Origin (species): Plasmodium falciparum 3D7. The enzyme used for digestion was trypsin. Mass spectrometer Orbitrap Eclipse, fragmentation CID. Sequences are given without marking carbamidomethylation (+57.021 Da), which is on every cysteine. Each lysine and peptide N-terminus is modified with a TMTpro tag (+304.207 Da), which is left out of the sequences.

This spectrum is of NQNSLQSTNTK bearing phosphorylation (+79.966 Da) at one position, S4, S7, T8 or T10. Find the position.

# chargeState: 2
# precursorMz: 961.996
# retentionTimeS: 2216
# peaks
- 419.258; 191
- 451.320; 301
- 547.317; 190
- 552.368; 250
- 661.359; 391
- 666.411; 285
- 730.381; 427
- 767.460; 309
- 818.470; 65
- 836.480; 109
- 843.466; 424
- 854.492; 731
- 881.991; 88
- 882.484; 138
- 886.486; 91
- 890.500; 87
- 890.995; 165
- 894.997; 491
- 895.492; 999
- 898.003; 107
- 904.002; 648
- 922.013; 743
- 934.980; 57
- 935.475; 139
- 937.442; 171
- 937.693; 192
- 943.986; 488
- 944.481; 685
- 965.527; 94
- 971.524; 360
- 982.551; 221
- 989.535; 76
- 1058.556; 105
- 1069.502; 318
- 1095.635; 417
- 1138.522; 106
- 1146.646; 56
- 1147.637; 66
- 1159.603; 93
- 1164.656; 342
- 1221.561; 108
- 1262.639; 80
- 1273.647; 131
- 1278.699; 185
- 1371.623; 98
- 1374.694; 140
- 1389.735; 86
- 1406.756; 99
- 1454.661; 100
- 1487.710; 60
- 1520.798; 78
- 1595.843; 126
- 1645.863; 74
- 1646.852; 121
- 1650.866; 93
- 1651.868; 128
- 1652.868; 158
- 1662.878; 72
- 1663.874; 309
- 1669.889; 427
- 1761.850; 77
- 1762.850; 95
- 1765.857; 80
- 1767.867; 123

For y5 at 854.492, b6 at 1069.502 and y7 at 1095.635, S4 gives a match and placement on S7 gives none. The ions y5 at 854.492, b6 at 1069.502 and y7 at 1095.635 fit S4 and not T8. Supporting ion data: y5 at 854.492, b6 at 1069.502 and y7 at 1095.635. Fit: S4, not T10. Site: S4. Peptide: NQNS[+79.9663]LQSTNTK.

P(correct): 0.99
Fragment matches: 854.492 is y5; 730.381 is b4-H3PO4; 843.466 is b5-H3PO4; 1095.635 is y7; 661.359 is b3; 971.524 is b6-H3PO4; 1164.656 is y8-H3PO4; 1069.502 is b6; 767.460 is y4; 451.320 is y1; 666.411 is y3; 552.368 is y2; 982.551 is y6; 419.258 is b1; 547.317 is b2; 1278.699 is y9-H3PO4; 1374.694 is b10-H3PO4; 1273.647 is b9-H3PO4; 836.480 is y5-H2O; 1138.522 is b7-H2O; 1058.556 is b7-H3PO4; 1454.661 is b10-H2O; 1406.756 is y10-H3PO4; 1371.623 is b9; 965.527 is y6-NH3; 1159.603 is b8-H3PO4; 1262.639 is y8; 1487.710 is y10-NH3